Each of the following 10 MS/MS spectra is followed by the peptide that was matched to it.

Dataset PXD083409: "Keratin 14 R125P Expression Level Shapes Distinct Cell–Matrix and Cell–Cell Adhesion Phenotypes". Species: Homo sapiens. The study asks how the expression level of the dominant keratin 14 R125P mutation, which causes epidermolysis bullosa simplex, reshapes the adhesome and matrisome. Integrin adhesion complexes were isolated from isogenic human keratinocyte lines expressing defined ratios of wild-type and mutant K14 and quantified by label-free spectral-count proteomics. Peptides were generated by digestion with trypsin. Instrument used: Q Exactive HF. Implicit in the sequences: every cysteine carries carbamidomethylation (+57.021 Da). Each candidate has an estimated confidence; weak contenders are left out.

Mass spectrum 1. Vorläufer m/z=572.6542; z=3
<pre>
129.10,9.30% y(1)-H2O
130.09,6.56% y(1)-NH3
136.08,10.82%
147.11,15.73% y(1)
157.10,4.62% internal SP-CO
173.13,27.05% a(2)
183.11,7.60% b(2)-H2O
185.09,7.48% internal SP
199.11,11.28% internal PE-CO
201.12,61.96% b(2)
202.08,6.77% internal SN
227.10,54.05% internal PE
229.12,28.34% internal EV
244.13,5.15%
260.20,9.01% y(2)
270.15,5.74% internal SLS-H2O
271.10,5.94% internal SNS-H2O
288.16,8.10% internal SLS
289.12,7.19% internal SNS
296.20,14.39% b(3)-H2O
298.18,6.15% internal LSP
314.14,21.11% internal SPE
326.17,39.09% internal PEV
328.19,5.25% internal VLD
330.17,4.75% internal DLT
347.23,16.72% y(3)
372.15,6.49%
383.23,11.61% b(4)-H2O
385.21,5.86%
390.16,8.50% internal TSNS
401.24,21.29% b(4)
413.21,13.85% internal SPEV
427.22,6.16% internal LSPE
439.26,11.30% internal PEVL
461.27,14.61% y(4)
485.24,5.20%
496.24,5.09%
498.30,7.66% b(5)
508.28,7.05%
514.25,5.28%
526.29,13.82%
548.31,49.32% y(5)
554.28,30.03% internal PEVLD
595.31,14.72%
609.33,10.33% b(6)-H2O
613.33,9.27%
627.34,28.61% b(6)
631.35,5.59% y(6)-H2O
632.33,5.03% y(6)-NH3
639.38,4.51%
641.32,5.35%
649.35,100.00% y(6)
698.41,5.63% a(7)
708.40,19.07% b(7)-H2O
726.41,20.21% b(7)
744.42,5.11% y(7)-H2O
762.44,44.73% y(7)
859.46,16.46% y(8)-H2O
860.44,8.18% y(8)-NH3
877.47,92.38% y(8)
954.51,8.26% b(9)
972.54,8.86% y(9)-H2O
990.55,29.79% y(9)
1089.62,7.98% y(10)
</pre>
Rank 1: LSLSPEVLDLTSNSLK (almost certain, 99%)
Neutral mass: 1714.941 Da

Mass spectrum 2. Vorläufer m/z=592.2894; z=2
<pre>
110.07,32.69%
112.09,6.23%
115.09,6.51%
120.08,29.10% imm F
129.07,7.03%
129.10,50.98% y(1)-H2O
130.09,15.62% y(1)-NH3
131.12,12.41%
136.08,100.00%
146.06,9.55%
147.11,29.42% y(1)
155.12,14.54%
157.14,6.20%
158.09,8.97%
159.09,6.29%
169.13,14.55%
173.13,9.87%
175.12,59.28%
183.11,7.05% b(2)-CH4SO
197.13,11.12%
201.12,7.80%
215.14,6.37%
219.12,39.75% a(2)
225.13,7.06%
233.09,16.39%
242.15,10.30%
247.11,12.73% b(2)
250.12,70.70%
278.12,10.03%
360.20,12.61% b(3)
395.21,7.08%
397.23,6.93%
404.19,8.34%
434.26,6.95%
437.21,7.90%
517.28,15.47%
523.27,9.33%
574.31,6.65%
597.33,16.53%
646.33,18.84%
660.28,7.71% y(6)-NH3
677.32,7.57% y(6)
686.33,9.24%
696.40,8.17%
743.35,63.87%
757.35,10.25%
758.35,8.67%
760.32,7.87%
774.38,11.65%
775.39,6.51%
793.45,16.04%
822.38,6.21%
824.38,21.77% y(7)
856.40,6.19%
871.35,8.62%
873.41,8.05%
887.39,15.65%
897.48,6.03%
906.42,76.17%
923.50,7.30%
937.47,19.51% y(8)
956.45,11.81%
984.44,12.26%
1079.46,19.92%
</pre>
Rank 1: M(+15.99)VLFQEESGK (highly likely, 90%)
Neutral mass: 1182.564 Da

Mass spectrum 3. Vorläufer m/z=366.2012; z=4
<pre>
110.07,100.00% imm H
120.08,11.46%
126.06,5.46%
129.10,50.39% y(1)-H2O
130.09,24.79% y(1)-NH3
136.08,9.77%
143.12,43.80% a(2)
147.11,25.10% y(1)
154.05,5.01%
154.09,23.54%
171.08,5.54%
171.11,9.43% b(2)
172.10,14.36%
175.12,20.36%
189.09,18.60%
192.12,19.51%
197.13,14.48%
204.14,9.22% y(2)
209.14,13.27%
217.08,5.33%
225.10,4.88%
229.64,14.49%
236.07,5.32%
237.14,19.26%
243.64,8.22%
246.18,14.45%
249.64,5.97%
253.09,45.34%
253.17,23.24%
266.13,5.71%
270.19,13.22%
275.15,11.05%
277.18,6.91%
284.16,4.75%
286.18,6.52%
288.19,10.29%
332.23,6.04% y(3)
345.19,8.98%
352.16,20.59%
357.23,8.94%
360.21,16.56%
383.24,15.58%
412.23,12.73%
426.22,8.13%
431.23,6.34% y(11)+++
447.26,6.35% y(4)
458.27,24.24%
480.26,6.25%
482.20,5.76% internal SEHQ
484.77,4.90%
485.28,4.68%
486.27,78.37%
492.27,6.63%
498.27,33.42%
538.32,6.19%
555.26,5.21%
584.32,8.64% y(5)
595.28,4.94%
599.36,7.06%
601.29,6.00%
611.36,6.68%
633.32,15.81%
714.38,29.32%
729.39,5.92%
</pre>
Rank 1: AVSEHQLLHDKGK (almost certain, 99%)
Neutral mass: 1460.776 Da

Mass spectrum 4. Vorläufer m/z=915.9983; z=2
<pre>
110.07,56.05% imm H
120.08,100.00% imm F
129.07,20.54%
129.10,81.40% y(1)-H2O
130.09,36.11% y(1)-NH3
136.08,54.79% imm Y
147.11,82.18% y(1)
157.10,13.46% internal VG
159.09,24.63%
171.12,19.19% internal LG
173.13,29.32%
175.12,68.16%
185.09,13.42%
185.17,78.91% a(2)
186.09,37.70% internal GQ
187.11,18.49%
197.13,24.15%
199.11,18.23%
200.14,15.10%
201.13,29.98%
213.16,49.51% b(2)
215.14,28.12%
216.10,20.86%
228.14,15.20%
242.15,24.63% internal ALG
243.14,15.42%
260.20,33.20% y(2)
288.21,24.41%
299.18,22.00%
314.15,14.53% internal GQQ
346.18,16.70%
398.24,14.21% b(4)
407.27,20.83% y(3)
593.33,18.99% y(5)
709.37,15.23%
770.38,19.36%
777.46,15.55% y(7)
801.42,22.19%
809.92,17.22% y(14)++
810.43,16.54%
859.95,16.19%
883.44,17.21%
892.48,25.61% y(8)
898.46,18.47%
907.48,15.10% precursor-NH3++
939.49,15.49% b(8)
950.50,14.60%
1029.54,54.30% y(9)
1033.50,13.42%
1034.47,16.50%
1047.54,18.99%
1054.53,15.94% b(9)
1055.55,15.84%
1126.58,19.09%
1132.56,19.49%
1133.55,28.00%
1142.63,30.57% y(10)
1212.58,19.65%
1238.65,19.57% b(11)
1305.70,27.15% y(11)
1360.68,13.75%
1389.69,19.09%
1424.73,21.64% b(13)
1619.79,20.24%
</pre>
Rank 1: LVGQQYLHDALGEFIK (almost certain, 99%)
Neutral mass: 1829.982 Da

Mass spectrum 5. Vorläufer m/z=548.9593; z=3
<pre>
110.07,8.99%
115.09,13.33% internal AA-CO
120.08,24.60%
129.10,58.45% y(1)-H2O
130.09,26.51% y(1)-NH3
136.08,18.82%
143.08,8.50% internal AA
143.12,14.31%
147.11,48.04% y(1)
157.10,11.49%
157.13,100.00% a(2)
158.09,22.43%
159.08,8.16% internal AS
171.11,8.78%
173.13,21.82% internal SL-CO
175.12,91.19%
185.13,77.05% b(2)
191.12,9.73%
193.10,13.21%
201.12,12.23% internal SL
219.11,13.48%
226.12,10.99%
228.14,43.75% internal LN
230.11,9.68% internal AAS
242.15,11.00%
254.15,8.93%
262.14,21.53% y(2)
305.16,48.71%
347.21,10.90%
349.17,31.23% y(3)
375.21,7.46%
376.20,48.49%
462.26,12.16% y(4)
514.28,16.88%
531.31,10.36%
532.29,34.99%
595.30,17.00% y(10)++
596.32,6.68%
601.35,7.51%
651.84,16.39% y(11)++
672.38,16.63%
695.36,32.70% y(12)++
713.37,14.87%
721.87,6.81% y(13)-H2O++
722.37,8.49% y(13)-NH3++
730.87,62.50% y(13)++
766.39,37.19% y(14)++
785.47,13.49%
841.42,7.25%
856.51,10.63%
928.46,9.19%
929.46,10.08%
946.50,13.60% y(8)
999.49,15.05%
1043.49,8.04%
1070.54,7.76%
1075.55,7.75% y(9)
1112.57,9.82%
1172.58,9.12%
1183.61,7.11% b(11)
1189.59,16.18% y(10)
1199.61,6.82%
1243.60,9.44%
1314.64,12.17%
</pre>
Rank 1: LAASLNEARQELSDK (almost certain, 99%)
Neutral mass: 1643.856 Da

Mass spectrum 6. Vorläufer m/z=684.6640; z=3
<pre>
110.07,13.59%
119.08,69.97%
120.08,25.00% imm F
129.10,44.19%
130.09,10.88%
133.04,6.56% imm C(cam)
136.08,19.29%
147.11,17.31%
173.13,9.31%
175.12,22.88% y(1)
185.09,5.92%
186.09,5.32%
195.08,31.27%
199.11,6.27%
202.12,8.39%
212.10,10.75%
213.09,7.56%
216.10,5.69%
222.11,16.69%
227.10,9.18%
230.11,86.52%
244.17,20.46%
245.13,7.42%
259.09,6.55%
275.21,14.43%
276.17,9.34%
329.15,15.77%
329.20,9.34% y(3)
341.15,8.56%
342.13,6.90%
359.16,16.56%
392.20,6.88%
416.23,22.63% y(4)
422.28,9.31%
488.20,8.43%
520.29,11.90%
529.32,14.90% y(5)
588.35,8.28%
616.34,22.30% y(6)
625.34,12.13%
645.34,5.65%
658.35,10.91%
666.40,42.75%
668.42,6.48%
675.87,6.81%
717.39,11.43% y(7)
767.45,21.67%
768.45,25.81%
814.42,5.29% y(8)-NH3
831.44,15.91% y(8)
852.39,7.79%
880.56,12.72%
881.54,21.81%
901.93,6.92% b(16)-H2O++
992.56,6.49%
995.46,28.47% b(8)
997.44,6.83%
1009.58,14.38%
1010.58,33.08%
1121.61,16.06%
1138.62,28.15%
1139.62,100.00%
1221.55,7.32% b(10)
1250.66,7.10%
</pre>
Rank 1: KLTFCTEDPENTSISPGR (highly likely, 90%)
Neutral mass: 2050.970 Da

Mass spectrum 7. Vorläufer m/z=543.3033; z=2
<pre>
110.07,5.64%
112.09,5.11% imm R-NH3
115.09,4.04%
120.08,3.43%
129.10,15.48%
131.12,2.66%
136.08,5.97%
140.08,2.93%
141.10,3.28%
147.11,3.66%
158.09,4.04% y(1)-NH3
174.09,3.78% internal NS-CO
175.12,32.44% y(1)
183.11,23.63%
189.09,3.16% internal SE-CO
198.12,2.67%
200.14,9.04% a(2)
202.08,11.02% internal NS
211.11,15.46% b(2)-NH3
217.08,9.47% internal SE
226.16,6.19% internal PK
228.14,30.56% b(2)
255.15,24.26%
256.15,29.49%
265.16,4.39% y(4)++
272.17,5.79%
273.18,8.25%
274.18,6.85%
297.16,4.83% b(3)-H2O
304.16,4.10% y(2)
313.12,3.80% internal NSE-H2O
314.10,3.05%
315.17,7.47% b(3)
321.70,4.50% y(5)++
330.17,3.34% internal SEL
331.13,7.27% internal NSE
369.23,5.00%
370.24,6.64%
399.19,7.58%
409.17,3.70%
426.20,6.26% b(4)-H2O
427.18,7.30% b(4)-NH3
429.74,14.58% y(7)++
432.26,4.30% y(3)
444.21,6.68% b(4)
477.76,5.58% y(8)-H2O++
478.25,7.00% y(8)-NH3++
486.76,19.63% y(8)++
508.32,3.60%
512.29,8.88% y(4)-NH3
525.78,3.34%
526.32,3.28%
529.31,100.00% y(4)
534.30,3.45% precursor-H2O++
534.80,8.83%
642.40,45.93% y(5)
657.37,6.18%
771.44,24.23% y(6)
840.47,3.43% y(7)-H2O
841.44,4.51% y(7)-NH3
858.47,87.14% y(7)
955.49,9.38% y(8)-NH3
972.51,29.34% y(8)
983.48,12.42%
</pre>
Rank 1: LNSELPKER (almost certain, 99%)
Neutral mass: 1084.592 Da

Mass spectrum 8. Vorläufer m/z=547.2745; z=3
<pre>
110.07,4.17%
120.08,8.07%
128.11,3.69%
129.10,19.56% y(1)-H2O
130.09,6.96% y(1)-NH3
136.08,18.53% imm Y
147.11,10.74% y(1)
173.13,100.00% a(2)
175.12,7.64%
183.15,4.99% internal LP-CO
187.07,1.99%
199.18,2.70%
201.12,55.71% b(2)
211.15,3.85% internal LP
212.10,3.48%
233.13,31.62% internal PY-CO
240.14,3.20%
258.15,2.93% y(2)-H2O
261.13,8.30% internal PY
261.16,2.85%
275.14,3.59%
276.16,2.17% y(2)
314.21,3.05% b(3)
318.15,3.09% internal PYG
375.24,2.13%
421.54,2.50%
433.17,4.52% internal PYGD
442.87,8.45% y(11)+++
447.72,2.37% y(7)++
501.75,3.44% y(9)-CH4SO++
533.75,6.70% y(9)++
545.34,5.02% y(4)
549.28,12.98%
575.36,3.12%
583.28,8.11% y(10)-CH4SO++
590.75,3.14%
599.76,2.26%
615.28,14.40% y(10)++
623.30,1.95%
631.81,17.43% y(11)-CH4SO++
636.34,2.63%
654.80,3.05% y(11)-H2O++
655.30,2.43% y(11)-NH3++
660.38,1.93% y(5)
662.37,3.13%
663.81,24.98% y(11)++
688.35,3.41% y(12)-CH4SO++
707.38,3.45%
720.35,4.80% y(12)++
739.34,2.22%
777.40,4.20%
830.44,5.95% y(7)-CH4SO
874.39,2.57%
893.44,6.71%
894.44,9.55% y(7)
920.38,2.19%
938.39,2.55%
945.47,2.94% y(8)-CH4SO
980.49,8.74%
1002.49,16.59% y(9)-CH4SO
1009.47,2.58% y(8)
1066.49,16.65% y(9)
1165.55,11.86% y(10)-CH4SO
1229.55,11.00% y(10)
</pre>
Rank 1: SILPYGDSM(+15.99)DRIEK (almost certain, 99%)
Neutral mass: 1638.802 Da

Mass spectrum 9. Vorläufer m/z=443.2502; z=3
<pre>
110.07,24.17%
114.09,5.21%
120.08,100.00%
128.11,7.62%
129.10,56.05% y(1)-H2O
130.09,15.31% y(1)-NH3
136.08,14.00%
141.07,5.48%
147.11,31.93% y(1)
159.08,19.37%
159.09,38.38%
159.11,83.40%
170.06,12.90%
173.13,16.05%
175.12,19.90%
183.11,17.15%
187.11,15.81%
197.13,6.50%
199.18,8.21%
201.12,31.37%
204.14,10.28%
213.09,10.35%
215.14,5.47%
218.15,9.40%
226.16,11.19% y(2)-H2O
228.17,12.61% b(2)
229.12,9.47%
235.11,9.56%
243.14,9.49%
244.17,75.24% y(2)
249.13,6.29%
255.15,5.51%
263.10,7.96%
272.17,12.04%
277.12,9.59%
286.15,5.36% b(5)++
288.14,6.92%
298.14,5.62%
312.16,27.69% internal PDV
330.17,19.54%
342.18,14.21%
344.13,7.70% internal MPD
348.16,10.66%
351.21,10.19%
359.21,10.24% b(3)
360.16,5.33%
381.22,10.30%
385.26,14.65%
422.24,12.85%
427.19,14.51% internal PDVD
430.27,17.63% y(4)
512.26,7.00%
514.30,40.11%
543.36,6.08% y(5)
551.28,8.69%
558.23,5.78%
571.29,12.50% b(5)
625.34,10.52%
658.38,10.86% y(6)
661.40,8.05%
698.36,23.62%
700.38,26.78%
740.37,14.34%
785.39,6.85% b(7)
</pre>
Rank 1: VKMPDVDISVPK (almost certain, 99%)
Neutral mass: 1326.729 Da

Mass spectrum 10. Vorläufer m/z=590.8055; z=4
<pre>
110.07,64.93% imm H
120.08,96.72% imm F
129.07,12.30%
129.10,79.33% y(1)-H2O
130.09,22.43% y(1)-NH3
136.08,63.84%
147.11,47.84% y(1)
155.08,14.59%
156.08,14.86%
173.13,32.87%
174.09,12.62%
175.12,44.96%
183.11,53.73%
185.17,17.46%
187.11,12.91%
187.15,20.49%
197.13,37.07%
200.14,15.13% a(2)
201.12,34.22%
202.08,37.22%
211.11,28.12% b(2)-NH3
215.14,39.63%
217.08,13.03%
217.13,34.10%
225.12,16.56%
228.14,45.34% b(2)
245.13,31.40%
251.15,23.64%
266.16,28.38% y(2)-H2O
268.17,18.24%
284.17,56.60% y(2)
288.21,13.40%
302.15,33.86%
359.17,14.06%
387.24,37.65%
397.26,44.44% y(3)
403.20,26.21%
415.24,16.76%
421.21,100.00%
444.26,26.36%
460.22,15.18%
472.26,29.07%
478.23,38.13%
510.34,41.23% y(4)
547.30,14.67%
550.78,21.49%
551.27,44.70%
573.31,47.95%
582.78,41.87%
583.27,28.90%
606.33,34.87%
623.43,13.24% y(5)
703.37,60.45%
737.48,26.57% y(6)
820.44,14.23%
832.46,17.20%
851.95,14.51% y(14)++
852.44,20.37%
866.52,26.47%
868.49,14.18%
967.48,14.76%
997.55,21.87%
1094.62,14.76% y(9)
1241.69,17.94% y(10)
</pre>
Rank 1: LNSNTQGEM(+15.99)KFEVENLILHK (almost certain, 99%)
Neutral mass: 2359.193 Da